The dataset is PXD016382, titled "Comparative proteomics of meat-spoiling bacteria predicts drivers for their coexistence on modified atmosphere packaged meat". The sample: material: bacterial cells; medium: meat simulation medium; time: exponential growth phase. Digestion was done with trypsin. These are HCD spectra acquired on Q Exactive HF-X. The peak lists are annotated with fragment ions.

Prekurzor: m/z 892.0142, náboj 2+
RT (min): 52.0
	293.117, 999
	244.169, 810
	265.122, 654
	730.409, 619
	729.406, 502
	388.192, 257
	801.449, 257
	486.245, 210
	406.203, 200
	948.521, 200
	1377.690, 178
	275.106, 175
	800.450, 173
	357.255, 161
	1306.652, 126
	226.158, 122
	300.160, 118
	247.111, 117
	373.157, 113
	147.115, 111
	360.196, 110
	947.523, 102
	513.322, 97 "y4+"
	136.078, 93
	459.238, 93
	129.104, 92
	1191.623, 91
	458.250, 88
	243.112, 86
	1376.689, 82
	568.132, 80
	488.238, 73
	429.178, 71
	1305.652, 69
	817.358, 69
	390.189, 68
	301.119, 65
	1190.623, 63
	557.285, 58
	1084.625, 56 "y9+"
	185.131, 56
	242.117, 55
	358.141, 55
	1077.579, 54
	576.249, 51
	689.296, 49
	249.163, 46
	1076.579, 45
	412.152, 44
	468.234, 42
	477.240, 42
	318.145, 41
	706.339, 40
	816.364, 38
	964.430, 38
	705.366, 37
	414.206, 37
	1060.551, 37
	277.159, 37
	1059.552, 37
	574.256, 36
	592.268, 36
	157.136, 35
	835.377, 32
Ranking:
1) ELTELISENKLPQLR (prob. 0.60)
2) LIVHGADRSQAMSKIR via the M+1 peak (prob. 0.10)
Different peptides fit this precursor.